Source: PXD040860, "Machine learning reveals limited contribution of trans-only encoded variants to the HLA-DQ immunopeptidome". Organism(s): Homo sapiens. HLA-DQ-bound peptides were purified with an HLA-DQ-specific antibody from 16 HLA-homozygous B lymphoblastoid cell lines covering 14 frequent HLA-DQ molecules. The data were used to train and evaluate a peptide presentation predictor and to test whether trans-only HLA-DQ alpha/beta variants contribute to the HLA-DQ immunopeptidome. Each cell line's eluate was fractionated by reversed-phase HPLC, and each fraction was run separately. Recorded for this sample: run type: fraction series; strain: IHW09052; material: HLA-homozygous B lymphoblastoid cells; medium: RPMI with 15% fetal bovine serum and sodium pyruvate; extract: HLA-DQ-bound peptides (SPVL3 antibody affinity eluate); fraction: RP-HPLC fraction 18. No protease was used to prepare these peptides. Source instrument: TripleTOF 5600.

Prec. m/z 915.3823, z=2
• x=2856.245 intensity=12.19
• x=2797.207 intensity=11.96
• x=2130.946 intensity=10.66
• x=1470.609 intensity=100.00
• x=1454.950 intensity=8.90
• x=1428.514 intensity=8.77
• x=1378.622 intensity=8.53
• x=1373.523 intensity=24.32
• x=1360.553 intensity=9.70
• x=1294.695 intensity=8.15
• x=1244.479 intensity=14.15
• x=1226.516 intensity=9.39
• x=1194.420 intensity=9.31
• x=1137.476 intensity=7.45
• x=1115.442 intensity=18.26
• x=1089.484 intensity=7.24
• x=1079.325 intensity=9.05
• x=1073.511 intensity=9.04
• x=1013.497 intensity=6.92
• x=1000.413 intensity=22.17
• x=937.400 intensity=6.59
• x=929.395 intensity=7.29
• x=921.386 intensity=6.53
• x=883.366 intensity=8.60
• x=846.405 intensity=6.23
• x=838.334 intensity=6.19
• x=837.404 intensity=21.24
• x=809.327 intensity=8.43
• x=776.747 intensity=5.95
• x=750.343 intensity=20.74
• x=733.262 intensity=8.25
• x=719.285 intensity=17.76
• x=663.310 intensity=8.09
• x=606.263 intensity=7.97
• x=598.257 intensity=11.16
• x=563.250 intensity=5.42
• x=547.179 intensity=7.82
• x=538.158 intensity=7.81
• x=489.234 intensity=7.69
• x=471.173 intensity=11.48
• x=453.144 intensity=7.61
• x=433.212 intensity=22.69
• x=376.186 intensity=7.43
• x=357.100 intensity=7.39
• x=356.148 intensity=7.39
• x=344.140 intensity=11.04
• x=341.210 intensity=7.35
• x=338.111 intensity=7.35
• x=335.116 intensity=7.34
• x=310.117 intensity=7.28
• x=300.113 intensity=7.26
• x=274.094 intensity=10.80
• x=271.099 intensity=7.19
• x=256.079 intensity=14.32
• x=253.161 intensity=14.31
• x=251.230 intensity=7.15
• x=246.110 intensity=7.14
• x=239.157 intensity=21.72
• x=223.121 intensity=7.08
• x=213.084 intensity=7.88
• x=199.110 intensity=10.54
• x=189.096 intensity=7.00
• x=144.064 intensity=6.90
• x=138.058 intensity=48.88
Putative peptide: DPFPEEDYSSTEGSGGR
Est. probability: 99%
Calculated mass: 1828.7388 Da
Error: +6.2 ppm
Matched intensity: 35%
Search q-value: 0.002
Protein: Interferon alpha/beta receptor 2 (IFNAR2, P48551)
Location: 404-420
Precursor neutral mass: 1828.750 Da
Order not shown by the fragments: D1-P2, Y8-S9, T11-E12, S14-R17
Peak annotations:
376.19 y4
433.21 y5
663.31 y7
750.34 y8
1000.41 y10
1115.44 y11
1244.48 y12
1373.52 y13
1470.61 y14
809.33 y15 2+
213.08 b2
1226.52 y12-H2O
471.17 PEED internal